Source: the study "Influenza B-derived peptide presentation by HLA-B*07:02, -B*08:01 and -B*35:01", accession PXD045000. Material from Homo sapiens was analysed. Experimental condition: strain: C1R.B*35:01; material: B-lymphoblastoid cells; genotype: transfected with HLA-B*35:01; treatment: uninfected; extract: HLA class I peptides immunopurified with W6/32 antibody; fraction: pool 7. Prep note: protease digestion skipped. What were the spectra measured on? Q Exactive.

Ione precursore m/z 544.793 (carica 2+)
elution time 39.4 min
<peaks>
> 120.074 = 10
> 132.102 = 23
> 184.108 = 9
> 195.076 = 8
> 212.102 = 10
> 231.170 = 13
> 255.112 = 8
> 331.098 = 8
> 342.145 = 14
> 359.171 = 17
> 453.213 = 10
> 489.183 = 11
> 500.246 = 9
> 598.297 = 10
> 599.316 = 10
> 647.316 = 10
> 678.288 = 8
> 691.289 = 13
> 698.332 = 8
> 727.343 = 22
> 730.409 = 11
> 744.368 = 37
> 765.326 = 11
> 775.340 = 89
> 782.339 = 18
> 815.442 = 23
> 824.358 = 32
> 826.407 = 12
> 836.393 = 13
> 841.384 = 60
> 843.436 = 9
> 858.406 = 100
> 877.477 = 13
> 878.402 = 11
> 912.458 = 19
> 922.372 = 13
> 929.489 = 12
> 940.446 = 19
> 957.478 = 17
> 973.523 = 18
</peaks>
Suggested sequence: NPFKQENVL (prob. 0.99)
Modified residues: none | Explained intensity: 51% | Cleavages seen: 5 of 8 | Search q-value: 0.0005 | Species: Homo sapiens | Measured neutral mass: 1087.571 Da | Order not fixed by the main ion series: N1-P2, K4-E6
Fragment ions: 132.102 = y1+, 231.170 = y2+, 730.409 = y6+, 877.477 = y7+, 212.102 = b2+, 359.171 = b3+, 744.368 = b6+, 858.406 = b7+, 957.478 = b8+, 195.076 = b2-NH3+, 342.145 = b3-NH3+, 598.297 = b5-NH3+, 727.343 = b6-NH3+, 841.384 = b7-NH3+, 940.446 = b8-NH3+, 184.108 = a2+, 500.246 = int(KQEN)